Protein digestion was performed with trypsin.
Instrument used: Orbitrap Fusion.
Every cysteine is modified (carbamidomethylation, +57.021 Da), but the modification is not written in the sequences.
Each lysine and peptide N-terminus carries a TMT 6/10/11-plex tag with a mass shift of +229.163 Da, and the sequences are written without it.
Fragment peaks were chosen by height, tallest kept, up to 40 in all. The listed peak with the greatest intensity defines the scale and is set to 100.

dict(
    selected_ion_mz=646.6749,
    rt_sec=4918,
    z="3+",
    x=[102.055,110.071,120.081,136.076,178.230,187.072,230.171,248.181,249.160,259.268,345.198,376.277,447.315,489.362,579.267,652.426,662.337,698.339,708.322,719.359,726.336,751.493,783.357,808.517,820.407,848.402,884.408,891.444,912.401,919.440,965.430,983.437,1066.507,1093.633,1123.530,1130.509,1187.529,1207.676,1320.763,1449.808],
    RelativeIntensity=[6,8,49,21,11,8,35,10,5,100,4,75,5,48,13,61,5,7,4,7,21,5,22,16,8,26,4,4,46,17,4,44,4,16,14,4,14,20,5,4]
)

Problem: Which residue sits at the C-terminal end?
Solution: K, lysine.

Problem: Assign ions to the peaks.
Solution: 376.277 -> y1 +K; 489.362 -> y2 +I; 652.426 -> y3 +Y; 751.493 -> y4 +V; 808.517 -> y5 +G; 345.198 -> b1 +D; 579.267 -> b3 +M[Oxidation]S; 726.336 -> b4 +F; 783.357 -> b5 +G; 912.401 -> b6 +E; 983.437 -> b7 +A; 1130.509 -> b8 +F; 1187.529 -> b9 +G; 662.337 -> b4-CH4SO; 708.322 -> b4-H2O; 719.359 -> b5-CH4SO; 848.402 -> b6-CH4SO; 919.440 -> b7-CH4SO; 965.430 -> b7-H2O; 1066.507 -> b8-CH4SO; 1123.530 -> b9-CH4SO; 698.339 -> a4; 884.408 -> a6; 187.072 -> int(GE); 102.055 -> imm(E); 120.081 -> imm(F); 136.076 -> imm(Y); 230.171 -> cleaved tag

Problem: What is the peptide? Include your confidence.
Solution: DM[Oxidation]SFGEAFGVYIK (0.99)

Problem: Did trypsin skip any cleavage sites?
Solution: No, none.

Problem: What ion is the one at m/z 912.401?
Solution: That's b6 at m/z 912.401, in other words the first 6 residues (DMSFGE), charge 1+.

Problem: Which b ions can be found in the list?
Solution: b1, b3, b4, b5, b6, b7, b8 and b9.

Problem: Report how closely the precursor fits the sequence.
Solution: From the calculated m/z, 646.6743, an error of +0.9 ppm follows.